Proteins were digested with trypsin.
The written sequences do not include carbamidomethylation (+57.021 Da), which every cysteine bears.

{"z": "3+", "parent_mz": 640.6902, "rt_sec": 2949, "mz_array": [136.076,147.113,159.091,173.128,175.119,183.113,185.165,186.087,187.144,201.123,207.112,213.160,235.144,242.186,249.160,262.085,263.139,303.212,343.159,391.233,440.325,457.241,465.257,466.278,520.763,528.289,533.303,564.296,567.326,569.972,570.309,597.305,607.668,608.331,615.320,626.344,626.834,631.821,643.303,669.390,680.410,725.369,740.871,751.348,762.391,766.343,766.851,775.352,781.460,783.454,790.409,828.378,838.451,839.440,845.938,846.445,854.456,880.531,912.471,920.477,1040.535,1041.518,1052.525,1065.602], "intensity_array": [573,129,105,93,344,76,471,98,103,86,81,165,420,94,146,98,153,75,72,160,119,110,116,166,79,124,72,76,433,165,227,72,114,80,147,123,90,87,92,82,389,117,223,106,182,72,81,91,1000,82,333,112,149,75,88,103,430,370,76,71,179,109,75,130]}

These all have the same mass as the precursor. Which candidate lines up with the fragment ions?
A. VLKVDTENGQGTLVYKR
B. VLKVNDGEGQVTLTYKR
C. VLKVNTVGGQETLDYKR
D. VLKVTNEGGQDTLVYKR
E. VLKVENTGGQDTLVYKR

Answer: B

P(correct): 99%
Explained peaks: 175.12 y1 +R, 303.21 y2 +K, 466.28 y3 +Y, 567.33 y4 +T, 680.41 y5 +L, 781.46 y6 +T, 391.23 y6++, 880.53 y7 +V, 1065.60 y9 +GQ, 533.30 y9++, 626.34 y11++ +GE, 740.87 y13++ +ND, 790.41 y14++ +V, 854.46 y15++ +K, 569.97 y15+++, 607.67 y16+++ +L, 213.16 b2 +VL, 440.33 b4 +KV, 669.39 b6 +ND, 912.47 b9 +GEG, 1040.54 b10 +Q, 520.76 b10++, 570.31 b11++ +V, 845.94 y15-NH3++, 185.17 a2, 173.13 VT-CO internal, 183.11 VT-H2O internal, 186.09 GQ internal, 201.12 VT internal, 242.19 LK internal, 457.24 KVND internal, 136.08 immonium Y, 846.45 y15-NH3++ isotope